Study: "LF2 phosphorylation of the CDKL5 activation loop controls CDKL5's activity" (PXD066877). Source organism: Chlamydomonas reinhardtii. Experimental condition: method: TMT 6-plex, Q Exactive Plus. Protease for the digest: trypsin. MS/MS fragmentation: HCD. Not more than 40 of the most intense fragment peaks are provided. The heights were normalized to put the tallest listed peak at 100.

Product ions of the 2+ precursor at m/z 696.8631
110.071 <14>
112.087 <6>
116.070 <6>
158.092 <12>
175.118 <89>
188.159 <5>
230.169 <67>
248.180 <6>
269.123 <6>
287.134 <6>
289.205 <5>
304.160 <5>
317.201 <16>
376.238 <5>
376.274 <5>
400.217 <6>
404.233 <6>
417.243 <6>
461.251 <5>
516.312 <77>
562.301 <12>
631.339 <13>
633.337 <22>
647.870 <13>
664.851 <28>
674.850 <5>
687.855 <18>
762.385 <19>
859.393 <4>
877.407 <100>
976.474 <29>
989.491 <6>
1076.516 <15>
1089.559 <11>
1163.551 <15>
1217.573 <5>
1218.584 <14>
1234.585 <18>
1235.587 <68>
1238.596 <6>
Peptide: (+229.16)-SSGTAEDVLER - very strong, 99%
Modifications: a TMT 6/10/11-plex tag on the N-terminus
Molecular formula: C54[13C]4H98N15[15N]O23
Theoretical neutral mass: 1391.7095 Da
Precursor error: +1.5 ppm
Share of listed intensity explained: 72%
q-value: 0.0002
Protein match: Uncharacterized protein (CHLRE_02g077401v5, A0A2K3E099)
Protein's organism: Chlamydomonas reinhardtii
Precursor neutral mass: 1391.712 Da
Order taken from the database: none
Identified fragments:
immonium R-NH3	112.087
y1-NH3	158.092
y1	175.118
whole tag	230.169
y2-NH3	287.134
a1	289.205
y2	304.160
b1	317.201
a2	376.238
y3-NH3	400.217
b2	404.233
y3	417.243
b3	461.251
y4	516.312
b4	562.301
y5	631.339
b5	633.337
p-H2O^2	687.855
b6	762.385
b7-H2O	859.393
b7	877.407
b8	976.474
y9	989.491
y10	1076.516
b9	1089.559